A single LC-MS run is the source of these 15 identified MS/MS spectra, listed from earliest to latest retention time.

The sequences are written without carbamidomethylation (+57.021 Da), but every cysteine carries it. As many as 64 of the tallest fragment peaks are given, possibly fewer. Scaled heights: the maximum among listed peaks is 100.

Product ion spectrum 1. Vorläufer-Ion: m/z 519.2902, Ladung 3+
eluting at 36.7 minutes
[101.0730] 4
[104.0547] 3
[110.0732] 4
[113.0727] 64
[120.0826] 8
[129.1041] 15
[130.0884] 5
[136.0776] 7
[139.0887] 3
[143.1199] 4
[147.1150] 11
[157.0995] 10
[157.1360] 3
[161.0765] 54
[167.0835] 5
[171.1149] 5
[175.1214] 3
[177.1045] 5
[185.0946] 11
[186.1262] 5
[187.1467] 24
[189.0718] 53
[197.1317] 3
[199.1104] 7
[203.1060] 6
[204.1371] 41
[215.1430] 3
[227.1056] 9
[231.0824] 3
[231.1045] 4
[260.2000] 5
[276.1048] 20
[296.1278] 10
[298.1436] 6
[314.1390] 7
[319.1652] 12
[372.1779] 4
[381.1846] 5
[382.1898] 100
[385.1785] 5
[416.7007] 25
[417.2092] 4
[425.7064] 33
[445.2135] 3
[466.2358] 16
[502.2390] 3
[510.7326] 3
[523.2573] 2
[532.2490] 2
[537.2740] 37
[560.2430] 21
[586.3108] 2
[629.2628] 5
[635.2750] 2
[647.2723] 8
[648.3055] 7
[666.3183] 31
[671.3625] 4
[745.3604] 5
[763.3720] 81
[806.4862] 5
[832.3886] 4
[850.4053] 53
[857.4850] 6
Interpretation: TLGLADQPNEKEIK
Confidence in the match: 0.90
Modified residues: none
Molecular formula: C67H114N18O24
Calculated mass: 1554.8253 Da
Identified fragments: y1 at 147.12; y2 at 260.20; y7 at 857.49; y10++ at 586.31; y12++ at 671.36; b2 at 215.14; y1-H2O at 129.10; y1-NH3 at 130.09; b2-H2O at 197.13; a2 at 187.15; Imm-Q at 101.07
Apparently also in the isolation window: GMSPEAFDGK, charge 2, m/z 519.74; its peaks: b2 at 189.07; y2 at 204.14; b3 at 276.10; y3 at 319.17; y4 at 466.24; y5 at 537.27; y6 at 666.32; y7 at 763.37; y8 at 850.41

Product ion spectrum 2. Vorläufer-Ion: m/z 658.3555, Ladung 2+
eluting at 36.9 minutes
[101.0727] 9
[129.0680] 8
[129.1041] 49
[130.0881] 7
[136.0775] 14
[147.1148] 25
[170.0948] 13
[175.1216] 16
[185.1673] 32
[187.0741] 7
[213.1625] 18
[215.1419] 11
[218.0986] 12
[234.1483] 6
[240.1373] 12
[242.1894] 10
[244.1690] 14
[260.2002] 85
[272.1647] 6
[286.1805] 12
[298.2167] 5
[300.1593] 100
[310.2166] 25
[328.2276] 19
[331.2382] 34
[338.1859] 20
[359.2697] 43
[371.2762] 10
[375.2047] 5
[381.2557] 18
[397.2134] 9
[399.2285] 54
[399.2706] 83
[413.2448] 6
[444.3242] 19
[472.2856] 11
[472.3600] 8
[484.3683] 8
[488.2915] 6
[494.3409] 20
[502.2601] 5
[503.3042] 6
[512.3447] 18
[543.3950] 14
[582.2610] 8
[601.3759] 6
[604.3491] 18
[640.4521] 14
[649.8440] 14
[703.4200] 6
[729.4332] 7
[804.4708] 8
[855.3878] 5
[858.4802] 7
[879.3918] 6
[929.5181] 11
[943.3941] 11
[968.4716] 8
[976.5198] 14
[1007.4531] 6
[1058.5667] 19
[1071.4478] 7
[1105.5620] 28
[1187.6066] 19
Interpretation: KEEAEQLLAER
Confidence in the match: 0.90
Modified residues: none
Molecular formula: C55H94N16O21
Calculated mass: 1314.6779 Da
Identified fragments: y1 at 175.12; y3 at 375.20; y4 at 488.29; y5 at 601.38; y6 at 729.43; y7 at 858.48; y8 at 929.52; y9 at 1058.57; y10 at 1187.61; b2-H2O at 240.14; parent-NH3++ at 649.84; Imm-Q at 101.07

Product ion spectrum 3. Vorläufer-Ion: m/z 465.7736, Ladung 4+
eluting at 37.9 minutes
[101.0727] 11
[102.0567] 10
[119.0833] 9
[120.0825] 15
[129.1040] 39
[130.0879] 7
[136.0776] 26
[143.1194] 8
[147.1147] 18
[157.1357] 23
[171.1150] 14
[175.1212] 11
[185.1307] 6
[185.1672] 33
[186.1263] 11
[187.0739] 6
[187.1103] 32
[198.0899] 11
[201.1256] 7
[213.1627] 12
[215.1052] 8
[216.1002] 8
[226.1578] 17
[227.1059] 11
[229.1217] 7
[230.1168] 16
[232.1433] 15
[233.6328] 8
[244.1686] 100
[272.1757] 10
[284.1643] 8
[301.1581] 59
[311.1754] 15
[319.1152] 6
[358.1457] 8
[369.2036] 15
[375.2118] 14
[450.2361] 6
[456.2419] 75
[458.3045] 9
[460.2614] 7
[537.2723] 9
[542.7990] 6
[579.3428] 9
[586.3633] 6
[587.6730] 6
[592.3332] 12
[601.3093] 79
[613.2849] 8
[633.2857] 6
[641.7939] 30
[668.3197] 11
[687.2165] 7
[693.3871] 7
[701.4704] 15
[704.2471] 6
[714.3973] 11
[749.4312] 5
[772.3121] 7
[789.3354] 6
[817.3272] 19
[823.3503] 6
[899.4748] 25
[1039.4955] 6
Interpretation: VLDSEKKPTIYQTIPK
Confidence in the match: 0.90
Modified residues: none
Molecular formula: C85H142N20O26
Calculated mass: 1859.0404 Da
Identified fragments: y1 at 147.11; y2 at 244.17; y4 at 458.30; y5 at 586.36; y6 at 749.43; y15+++ at 587.67; b2 at 213.16; y1-H2O at 129.10; y1-NH3 at 130.09; y2-H2O at 226.16; a2 at 185.17; Imm-Q at 101.07; Imm-E at 102.06; Imm-Y at 136.08

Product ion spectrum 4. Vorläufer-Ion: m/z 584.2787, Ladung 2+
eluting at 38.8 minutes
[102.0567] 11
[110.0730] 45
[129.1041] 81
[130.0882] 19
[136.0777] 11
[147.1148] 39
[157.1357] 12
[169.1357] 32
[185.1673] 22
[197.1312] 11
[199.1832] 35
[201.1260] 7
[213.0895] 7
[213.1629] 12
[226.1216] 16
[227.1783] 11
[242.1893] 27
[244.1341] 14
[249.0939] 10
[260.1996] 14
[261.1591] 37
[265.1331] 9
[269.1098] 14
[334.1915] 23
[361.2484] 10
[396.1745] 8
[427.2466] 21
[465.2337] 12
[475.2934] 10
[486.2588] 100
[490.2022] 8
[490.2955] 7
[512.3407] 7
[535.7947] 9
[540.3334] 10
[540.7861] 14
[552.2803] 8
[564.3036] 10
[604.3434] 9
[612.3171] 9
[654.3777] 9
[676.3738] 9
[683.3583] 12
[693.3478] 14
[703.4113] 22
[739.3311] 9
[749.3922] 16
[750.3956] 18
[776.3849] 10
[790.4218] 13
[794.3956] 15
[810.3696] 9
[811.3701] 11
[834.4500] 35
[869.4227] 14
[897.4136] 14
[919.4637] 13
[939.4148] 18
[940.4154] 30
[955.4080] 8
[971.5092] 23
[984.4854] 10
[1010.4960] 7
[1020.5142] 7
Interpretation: M[Oxidation]TENWETIK
Confidence in the match: 0.90
Modified residues: oxidation on M1
Molecular formula: C50H78N12O18S
Calculated mass: 1166.5278 Da
Identified fragments: y1 at 147.11; y2 at 260.20; y3 at 361.25; y4 at 490.30; y5 at 676.37; y6 at 790.42; y7 at 919.46; y8 at 1020.51; b2 at 249.09; y1-H2O at 129.10; y1-NH3 at 130.09; y2-H2O at 242.19; parent-CH4SO++ at 552.28; Imm-E at 102.06

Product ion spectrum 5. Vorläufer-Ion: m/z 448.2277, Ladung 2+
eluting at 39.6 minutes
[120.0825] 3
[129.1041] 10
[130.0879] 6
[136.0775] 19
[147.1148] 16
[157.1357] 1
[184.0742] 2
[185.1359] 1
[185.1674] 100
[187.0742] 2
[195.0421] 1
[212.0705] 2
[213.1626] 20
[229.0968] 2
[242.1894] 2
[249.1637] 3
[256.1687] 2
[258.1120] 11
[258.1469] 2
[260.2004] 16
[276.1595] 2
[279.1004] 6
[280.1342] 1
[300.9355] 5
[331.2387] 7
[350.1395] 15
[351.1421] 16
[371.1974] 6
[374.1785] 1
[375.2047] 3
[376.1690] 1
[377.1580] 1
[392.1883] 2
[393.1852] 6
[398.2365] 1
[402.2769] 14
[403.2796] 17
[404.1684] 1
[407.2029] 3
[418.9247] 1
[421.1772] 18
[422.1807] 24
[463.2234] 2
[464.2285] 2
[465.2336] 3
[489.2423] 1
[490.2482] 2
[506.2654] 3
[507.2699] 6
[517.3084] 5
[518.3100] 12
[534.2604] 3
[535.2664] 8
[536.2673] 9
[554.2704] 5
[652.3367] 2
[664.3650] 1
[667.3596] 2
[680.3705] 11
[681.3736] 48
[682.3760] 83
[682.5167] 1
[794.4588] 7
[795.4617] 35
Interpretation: NNIFMEK
Confidence in the match: 0.90
Modified residues: none
Molecular formula: C39H62N10O12S
Calculated mass: 894.4269 Da
Identified fragments: y1 at 147.11; y2 at 276.16; y3 at 407.20; y4 at 554.27; y5 at 667.36; b2 at 229.10; y1-H2O at 129.10; y1-NH3 at 130.09; y2-H2O at 258.15; y4-H2O at 536.27; b2-NH3 at 212.07; Imm-F at 120.08
Apparently also in the isolation window: VLYDAAIK, charge 2, m/z 446.77; its peaks: b2 at 213.16; y2 at 260.20; y3 at 331.24; y4 at 402.28; y5 at 517.31; y6 at 680.37

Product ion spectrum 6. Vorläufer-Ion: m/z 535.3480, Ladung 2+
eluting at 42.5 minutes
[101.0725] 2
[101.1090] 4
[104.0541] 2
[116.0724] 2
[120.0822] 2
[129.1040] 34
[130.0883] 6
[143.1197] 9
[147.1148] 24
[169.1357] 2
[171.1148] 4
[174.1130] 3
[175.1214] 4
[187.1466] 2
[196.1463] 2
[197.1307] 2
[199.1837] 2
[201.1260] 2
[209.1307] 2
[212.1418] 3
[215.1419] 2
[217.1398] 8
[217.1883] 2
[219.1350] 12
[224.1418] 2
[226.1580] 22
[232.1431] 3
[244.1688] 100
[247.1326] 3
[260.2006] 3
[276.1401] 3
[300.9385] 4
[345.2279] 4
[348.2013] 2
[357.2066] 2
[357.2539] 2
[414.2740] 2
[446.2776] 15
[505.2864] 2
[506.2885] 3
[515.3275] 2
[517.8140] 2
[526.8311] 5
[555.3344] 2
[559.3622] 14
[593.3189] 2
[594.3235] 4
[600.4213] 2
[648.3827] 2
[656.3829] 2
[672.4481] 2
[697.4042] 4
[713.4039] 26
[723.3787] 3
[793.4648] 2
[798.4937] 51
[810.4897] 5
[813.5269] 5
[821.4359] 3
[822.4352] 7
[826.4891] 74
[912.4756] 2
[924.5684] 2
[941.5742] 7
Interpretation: KQAQQLLIK
Confidence in the match: 0.90
Modified residues: none
Molecular formula: C48H88N14O13
Calculated mass: 1068.6655 Da
Identified fragments: y1 at 147.11; y2 at 260.20; y7 at 813.53; y8 at 941.57; b6 at 697.40; b7 at 810.49; y1-H2O at 129.10; y1-NH3 at 130.09; y8-NH3 at 924.57; b7-NH3 at 793.46; a1 at 101.11; parent-NH3++ at 526.83; Imm-Q at 101.07

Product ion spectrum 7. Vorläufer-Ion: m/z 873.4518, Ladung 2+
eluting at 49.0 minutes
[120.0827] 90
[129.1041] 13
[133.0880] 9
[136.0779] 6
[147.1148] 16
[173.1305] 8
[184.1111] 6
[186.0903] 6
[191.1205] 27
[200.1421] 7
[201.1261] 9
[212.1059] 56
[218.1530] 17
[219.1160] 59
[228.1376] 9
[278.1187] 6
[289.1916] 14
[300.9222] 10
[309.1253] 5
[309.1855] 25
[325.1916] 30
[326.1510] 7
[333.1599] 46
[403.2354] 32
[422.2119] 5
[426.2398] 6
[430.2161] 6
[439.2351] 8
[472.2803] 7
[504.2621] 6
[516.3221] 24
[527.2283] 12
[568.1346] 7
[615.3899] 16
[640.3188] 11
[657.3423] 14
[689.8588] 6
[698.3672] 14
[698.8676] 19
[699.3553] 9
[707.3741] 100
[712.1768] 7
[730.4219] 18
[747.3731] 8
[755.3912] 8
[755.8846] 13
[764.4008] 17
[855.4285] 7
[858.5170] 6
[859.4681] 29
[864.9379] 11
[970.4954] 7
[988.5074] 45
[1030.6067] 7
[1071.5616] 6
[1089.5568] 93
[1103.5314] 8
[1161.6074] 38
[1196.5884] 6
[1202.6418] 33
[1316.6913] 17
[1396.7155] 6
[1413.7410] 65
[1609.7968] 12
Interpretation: FANPNLTEEDVINAAK
Confidence in the match: 0.99
Modified residues: none
Molecular formula: C76H120N20O27
Calculated mass: 1744.8632 Da
Identified fragments: y1 at 147.11; y2 at 218.15; y3 at 289.19; y4 at 403.24; y5 at 516.32; y6 at 615.39; y7 at 730.42; y8 at 859.47; y9 at 988.51; y10 at 1089.56; y11 at 1202.64; y12 at 1316.69; y13 at 1413.74; y13++ at 707.37; y14++ at 764.40; b2 at 219.12; b3 at 333.16; b4 at 430.22; b6 at 657.34; y1-H2O at 129.10; y2-H2O at 200.14; y2-NH3 at 201.13; y9-H2O at 970.50; y13-NH3 at 1396.72; y13-H2O++ at 698.37; y13-NH3++ at 698.87; y14-H2O++ at 755.39; y14-NH3++ at 755.88; b5-NH3 at 527.23; b6-NH3 at 640.32; a2 at 191.12; parent-NH3++ at 864.94; int NP-CO at 184.11; int AN at 186.09; int NP at 212.11; int NL at 228.14; int PNL at 325.19; int NPN at 326.15; int PNLT at 426.24; int NPNL at 439.24; Imm-F at 120.08

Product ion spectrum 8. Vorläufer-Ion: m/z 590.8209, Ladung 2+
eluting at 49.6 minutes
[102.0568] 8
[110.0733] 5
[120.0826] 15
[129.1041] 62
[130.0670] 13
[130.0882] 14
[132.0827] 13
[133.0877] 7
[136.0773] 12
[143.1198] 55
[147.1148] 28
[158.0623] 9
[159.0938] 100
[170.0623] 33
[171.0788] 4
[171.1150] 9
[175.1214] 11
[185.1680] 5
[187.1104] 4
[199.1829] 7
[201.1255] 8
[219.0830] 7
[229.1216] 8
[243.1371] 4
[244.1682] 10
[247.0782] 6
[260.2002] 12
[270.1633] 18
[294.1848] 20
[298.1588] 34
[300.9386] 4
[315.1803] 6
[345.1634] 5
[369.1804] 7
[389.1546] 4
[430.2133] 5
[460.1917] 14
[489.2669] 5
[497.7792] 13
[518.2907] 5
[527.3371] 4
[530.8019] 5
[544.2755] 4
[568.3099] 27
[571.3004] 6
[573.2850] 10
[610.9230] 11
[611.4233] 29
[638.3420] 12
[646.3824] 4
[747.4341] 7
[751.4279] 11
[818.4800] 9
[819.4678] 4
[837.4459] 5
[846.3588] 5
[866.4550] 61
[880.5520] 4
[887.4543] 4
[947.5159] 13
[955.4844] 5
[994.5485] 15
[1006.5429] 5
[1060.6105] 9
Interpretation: WKDICAIFK
Confidence in the match: 0.99
Modified residues: only the fixed ones
Molecular formula: C56H85N13O13S
Calculated mass: 1179.6111 Da
Identified fragments: y1 at 147.11; y2 at 294.18; y5 at 638.34; y6 at 751.43; y7 at 866.46; y8 at 994.55; y8++ at 497.78; b3 at 430.21; b7 at 887.45; y1-H2O at 129.10; y1-NH3 at 130.09; y8-NH3++ at 489.27; b2-NH3 at 298.16; int ICA at 345.16; int DIC at 389.15; int DICA at 460.19; Imm-F at 120.08; Imm-W at 159.09
Apparently also in the isolation window: GIWSEEKENEVIEATKEEIK, charge 4, m/z 591.06; its peaks: b2 at 171.12; y2 at 260.20; y4 at 518.29; y5 at 646.38; y6 at 747.43; y8 at 947.52

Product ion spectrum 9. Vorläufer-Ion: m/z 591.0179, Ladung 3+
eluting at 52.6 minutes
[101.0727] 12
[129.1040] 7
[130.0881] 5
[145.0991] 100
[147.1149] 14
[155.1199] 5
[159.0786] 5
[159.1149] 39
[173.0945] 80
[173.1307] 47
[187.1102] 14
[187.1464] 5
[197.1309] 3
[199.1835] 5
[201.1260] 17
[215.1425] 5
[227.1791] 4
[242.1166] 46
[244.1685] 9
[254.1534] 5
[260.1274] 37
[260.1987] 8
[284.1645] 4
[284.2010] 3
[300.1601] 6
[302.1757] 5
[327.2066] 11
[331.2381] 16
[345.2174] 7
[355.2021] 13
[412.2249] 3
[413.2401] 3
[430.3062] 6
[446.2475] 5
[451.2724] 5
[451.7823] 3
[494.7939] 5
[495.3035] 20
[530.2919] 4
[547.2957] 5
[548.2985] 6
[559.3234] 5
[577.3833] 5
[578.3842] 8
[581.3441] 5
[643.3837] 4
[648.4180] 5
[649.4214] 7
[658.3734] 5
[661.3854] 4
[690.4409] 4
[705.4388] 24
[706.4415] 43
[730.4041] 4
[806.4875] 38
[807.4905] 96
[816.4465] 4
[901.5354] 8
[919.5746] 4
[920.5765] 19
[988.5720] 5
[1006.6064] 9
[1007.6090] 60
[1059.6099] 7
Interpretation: SVEGIILASPNPIHVPK
Confidence in the match: 0.90
Modified residues: none
Molecular formula: C81H135N21O23
Calculated mass: 1770.0040 Da
Identified fragments: y1 at 147.11; y2 at 244.17; y6 at 690.44; y8 at 901.54; y8++ at 451.27; y9 at 988.57; y9++ at 494.79; y10 at 1059.61; b2 at 187.11; y1-H2O at 129.10; y1-NH3 at 130.09; a2 at 159.11
Apparently also in the isolation window: TASITGAFVALK, charge 2, m/z 589.85; its peaks: b2 at 173.09; b3 at 260.13; y2 at 260.20; y3 at 331.24; y4 at 430.31; y6 at 648.42; y7 at 705.44; y8 at 806.49; y9 at 919.57; y10 at 1006.61

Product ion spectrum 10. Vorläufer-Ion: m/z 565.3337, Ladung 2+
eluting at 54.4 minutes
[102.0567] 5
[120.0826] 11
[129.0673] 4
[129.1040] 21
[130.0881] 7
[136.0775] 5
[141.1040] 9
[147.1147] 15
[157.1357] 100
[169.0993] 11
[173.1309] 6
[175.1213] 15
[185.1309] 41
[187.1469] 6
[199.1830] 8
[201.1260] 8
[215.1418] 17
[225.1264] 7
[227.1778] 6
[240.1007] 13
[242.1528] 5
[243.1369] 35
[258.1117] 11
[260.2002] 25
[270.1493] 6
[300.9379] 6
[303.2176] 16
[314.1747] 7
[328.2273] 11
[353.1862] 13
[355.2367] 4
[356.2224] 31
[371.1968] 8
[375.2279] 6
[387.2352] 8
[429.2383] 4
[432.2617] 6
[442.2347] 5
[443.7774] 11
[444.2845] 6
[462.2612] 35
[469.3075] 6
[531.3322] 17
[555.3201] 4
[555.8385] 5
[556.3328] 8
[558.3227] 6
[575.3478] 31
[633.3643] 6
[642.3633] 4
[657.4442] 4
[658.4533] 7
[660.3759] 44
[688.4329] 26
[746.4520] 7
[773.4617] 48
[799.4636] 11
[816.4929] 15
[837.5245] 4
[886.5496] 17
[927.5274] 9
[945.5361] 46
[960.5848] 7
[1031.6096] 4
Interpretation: AIEQLISDLK
Confidence in the match: 0.99
Modified residues: none
Molecular formula: C50H88N12O17
Calculated mass: 1128.6390 Da
Identified fragments: y1 at 147.11; y2 at 260.20; y3 at 375.23; y4 at 462.26; y5 at 575.35; y6 at 688.43; y7 at 816.49; y8 at 945.54; b2 at 185.13; b3 at 314.17; b4 at 442.23; b5 at 555.32; y1-H2O at 129.10; y1-NH3 at 130.09; y5-NH3 at 558.32; y7-NH3 at 799.46; y8-H2O at 927.53; a2 at 157.14; parent-H2O++ at 556.33; int IS-CO at 173.13; int LI-CO at 199.18; int IS at 201.13; int IE-CO at 215.14; int IE-H2O at 225.13; int LI at 227.18; int EQ-H2O at 240.10; int QL at 242.15; int IE at 243.14; int EQ at 258.11; int IEQ-H2O at 353.19; int QLI at 355.24; int IEQ at 371.20; int LISD at 429.24; Imm-E at 102.06

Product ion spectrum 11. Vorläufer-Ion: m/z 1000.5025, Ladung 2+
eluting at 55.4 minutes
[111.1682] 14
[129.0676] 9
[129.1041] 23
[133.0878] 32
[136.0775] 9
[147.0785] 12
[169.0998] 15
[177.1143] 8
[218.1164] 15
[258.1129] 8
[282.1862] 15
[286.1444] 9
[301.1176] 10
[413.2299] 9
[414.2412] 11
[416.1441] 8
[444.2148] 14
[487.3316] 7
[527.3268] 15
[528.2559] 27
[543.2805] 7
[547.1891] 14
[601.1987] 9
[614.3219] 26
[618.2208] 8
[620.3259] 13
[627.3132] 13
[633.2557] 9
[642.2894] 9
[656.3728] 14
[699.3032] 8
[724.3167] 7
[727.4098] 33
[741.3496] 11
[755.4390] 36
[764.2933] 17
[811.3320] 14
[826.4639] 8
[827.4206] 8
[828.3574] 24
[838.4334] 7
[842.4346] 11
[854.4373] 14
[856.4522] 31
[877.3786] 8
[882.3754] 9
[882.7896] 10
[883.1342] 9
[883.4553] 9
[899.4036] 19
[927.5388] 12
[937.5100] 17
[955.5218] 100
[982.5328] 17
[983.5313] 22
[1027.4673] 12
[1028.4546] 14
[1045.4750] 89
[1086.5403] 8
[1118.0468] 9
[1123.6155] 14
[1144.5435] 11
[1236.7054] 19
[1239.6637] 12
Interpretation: AEKDGLIEVPAIMDNGEAGA
Confidence in the match: 0.99
Modified residues: none
Molecular formula: C84H138N22O32S
Calculated mass: 1998.9568 Da
Identified fragments: y2 at 147.08; y3 at 218.12; y7 at 633.26; y8 at 764.29; y9 at 877.38; y11 at 1045.48; y12 at 1144.54; b4 at 444.21; b6 at 614.32; b7 at 727.41; b8 at 856.45; b9 at 955.52; b11 at 1123.62; b12 at 1236.71; b16++ at 827.42; y2-H2O at 129.07; y11-H2O at 1027.47; y11-NH3 at 1028.45; b8-H2O at 838.43; b9-H2O at 937.51; int PA at 169.10; int GEA at 258.11; int PAI at 282.19; int DGL at 286.14; int NGE at 301.12; int PAIM at 413.23; int KDGL at 414.24; int DNGE at 416.14; int PAIMD at 528.26

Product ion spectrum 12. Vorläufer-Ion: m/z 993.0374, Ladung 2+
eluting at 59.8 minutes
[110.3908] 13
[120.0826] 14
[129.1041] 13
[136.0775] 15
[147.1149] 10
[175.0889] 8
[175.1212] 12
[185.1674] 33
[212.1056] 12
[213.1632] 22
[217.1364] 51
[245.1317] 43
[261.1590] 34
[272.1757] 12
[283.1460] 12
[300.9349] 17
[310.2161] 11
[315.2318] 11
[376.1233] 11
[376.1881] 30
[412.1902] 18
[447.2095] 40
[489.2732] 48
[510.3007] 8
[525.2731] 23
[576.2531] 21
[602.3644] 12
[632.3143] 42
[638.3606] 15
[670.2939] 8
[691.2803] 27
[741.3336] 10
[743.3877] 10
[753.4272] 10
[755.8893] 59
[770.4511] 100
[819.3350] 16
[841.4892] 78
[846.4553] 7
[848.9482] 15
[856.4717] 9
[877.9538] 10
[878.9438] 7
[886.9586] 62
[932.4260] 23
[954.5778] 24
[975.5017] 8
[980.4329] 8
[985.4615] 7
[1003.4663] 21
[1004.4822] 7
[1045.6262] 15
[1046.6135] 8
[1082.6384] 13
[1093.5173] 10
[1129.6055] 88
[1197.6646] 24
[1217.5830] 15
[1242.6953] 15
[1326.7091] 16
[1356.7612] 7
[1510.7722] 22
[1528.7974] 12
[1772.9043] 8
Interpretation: AFPNAELIPSVTIPDCIK
Confidence in the match: 0.90
Modified residues: only the fixed ones
Molecular formula: C90H145N21O27S
Calculated mass: 1984.0339 Da
Identified fragments: y1 at 147.11; y5 at 632.31; y7 at 846.46; y10 at 1129.61; y11 at 1242.70; b7 at 743.39; b8 at 856.47; y1-H2O at 129.10; Imm-F at 120.08

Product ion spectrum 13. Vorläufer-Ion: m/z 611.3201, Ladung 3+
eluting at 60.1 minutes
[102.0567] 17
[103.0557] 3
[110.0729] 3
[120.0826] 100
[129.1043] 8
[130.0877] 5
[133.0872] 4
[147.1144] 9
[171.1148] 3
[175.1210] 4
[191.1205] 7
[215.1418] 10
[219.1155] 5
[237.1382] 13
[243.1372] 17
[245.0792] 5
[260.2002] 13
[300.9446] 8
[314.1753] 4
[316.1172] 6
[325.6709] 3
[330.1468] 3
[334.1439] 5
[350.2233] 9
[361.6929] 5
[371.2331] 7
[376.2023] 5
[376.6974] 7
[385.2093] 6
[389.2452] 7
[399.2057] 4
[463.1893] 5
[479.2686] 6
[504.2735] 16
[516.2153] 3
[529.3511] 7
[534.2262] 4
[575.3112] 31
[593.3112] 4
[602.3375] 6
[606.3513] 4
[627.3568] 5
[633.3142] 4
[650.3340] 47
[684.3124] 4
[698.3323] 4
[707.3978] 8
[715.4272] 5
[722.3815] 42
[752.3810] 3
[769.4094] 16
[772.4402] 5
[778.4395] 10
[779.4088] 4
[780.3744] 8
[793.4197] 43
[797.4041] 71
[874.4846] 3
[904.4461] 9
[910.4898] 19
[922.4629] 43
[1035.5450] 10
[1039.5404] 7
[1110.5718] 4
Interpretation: VHIENGFIEAFADELK
Confidence in the match: 0.99
Modified residues: none
Molecular formula: C84H126N20O26
Calculated mass: 1830.9152 Da
Identified fragments: y1 at 147.11; y2 at 260.20; y3 at 389.25; y4 at 504.27; y5 at 575.31; y6 at 722.38; y6++ at 361.69; y7 at 793.42; y8 at 922.46; y9 at 1035.55; b2 at 237.14; b3 at 350.22; b4 at 479.27; b5 at 593.31; b6 at 650.33; b6++ at 325.67; b7 at 797.40; b7++ at 399.21; b8 at 910.49; b9 at 1039.54; b10 at 1110.57; y1-H2O at 129.10; y1-NH3 at 130.09; y3-H2O at 371.23; y8-H2O at 904.45; b7-NH3 at 780.37; a7 at 769.41; int AF-CO at 191.12; int IE-CO at 215.14; int AF at 219.12; int IE at 243.14; int DE at 245.08; int IEA at 314.18; int ADE at 316.12; int FAD at 334.14; int FADE at 463.19; Imm-E at 102.06; Imm-H at 110.07; Imm-F at 120.08

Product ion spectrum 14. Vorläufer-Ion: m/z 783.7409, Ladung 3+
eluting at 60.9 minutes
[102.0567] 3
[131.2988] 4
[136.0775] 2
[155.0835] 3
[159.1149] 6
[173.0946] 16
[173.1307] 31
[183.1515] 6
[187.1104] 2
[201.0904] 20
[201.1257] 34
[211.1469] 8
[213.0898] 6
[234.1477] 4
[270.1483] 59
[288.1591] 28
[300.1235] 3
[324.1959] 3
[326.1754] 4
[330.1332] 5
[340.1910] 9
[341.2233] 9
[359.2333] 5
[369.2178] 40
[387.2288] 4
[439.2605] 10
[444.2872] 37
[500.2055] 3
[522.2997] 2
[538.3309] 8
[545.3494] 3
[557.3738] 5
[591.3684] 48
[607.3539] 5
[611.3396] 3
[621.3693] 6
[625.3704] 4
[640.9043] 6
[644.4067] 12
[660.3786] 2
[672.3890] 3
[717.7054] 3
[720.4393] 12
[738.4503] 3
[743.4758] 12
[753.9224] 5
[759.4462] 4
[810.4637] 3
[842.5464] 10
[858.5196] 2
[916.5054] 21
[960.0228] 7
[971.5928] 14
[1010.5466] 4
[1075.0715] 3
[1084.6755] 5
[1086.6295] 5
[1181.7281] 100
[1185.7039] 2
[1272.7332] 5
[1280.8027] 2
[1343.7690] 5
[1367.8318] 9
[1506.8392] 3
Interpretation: AEETSPDLYASVDLVVDKLER
Confidence in the match: 0.99
Modified residues: none
Molecular formula: C102H165N25O38
Calculated mass: 2348.1747 Da
Identified fragments: y4 at 545.35; y5 at 660.38; y6 at 759.45; y7 at 858.52; y8 at 971.59; y9 at 1086.63; y10 at 1185.70; y11 at 1272.73; y12 at 1343.77; y12++ at 672.39; y13 at 1506.84; y13++ at 753.92; y14++ at 810.46; y16++ at 916.51; y17++ at 960.02; y18++ at 1010.55; y19++ at 1075.07; b2 at 201.09; b3 at 330.13; b5-H2O at 500.21; a2 at 173.09; Imm-E at 102.06; Imm-Y at 136.08

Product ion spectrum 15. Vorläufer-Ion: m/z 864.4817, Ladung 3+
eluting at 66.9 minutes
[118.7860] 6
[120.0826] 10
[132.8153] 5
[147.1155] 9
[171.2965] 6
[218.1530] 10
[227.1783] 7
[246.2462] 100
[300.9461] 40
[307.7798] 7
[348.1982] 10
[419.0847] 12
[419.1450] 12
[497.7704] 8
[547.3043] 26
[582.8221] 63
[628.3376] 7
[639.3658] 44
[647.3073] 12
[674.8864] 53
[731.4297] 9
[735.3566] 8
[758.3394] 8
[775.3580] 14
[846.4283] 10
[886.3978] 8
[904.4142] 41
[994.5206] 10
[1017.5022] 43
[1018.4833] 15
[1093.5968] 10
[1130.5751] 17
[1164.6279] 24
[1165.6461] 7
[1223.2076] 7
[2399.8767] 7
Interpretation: VPLLNAQEEVALALLIEQGDQEAK
Confidence in the match: 0.90
Modified residues: none
Molecular formula: C114H191N29O39
Calculated mass: 2590.3854 Da
Identified fragments: y1 at 147.12; y2 at 218.15; y6 at 647.31; y7 at 775.36; y8 at 904.41; y9 at 1017.50; y10 at 1130.58; b9 at 994.52; b10 at 1093.60; b11 at 1164.63; y7-NH3 at 758.34; y8-H2O at 886.40

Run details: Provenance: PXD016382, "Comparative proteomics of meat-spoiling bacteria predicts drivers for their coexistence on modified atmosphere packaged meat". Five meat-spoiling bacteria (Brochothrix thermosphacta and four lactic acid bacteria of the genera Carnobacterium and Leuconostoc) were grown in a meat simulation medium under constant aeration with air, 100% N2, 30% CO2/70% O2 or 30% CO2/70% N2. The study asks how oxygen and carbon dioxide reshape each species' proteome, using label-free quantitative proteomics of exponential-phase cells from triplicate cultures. Experimental condition: material: bacterial cells; medium: meat simulation medium; time: exponential growth phase. The proteins underwent trypsin digestion. Note that the data were acquired on Q Exactive HF-X with HCD fragmentation.